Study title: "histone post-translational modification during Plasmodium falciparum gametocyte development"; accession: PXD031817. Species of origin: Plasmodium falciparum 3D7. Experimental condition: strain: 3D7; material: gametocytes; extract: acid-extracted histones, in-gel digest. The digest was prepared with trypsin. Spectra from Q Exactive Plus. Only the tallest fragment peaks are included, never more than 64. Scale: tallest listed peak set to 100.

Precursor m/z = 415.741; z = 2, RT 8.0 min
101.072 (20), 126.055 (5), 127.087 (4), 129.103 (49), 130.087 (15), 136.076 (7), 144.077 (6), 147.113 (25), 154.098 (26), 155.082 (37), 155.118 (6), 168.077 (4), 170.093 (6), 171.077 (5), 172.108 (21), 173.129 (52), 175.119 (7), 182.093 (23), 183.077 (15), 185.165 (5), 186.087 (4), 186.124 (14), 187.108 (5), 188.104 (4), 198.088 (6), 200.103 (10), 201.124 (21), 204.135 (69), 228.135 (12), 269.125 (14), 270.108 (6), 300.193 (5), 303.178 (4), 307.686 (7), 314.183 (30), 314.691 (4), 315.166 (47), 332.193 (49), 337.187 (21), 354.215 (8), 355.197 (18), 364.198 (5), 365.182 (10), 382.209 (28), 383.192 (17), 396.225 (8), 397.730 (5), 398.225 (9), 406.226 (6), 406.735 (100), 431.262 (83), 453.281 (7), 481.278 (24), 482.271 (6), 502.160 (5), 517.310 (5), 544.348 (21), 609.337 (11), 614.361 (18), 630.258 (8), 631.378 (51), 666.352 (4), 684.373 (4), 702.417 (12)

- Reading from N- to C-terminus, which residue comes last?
  K, lysine.

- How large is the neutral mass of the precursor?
  829.467 Da [(m/z − 1.00728) × 2].

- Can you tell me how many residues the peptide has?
  The peptide has 8 residues.

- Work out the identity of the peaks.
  {"101.072": "a1", "129.103": "y1-H2O", "130.087": "y1-NH3", "147.113": "y1", "172.108": "a2", "173.129": "int SL-CO", "182.093": "b2-H2O", "183.077": "b2-NH3", "186.087": "int QG", "186.124": "y2-H2O", "187.108": "y2-NH3", "200.103": "b2", "201.124": "int SL", "204.135": "y2", "228.135": "int VQ", "269.125": "b3-H2O", "270.108": "b3-NH3", "300.193": "int SLV", "314.183": "y3-H2O", "315.166": "y3-NH3", "332.193": "y3", "382.209": "b4-H2O", "383.192": "b4-NH3", "406.735": "p-H2O 2+", "431.262": "y4", "481.278": "b5-H2O", "544.348": "y5", "609.337": "b6-H2O", "631.378": "y6", "684.373": "b7", "702.417": "y7"}

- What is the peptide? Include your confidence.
  QASLVQGK
Match confidence: firm
Other candidates: -